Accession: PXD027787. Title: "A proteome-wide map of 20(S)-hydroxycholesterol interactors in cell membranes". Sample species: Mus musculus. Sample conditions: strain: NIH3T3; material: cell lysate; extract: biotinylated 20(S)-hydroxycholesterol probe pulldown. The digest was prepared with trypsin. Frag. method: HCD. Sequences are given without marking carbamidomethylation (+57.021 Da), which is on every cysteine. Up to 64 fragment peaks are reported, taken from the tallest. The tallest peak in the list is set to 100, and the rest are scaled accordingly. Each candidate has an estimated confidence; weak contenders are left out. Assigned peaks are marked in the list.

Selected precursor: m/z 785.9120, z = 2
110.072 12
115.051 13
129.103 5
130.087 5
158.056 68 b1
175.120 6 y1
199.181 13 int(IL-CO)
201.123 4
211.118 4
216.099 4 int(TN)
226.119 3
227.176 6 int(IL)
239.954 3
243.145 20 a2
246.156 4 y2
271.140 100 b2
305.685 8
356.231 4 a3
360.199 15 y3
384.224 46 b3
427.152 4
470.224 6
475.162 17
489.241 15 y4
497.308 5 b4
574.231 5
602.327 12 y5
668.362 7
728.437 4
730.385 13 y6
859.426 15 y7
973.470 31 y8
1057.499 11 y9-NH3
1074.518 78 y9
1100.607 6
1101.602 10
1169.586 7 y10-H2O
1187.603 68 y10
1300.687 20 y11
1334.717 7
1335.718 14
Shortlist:
1) [Carbamyl]-NILLTNEQLENAR (prob. 90%)
Modified residues: carbamylation on the N-terminus; Chemical formula: C65H111N21O24; Theoretical neutral mass: 1569.8111 Da; Explained intensity: 80%; Cleavages seen: 12 of 12; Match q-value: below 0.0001; Protein match: Sideroflexin-1 (Sfxn1, Q99JR1); Location: 36-48; Order not fixed by the main ion series: none